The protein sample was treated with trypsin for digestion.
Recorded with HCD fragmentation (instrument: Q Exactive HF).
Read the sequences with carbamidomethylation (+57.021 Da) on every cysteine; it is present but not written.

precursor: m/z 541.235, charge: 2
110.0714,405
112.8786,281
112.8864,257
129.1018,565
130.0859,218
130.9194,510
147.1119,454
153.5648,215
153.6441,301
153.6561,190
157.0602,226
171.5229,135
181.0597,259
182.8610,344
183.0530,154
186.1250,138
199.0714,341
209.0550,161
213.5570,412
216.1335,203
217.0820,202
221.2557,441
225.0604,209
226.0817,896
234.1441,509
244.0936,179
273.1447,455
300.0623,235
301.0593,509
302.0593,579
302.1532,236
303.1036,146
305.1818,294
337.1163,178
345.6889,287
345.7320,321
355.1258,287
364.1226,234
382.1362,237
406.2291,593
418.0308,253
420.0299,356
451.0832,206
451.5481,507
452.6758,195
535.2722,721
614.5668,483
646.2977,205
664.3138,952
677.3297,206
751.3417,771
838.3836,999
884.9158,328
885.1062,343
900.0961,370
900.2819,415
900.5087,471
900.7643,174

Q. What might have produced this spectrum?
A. ENSSEETASK
Reliability: high

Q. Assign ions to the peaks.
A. 129.1018 [y1-H2O], 130.0859 [y1-NH3], 147.1119 [y1], 216.1335 [y2-H2O], 226.0817 [b2-H2O], 234.1441 [y2], 244.0936 [b2], 305.1818 [y3], 406.2291 [y4], 535.2722 [y5], 646.2977 [y6-H2O], 664.3138 [y6], 751.3417 [y7], 838.3836 [y8]

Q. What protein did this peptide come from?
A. Dihydrolipoyllysine-residue succinyltransferase component of 2-oxoglutarate dehydrogenase complex, mitochondrial (KGD2, P19262), residues 178 to 187.

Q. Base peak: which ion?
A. The signal at m/z 838.3836 corresponds to y8, namely the last 8 residues (SSEETASK), charge 1+.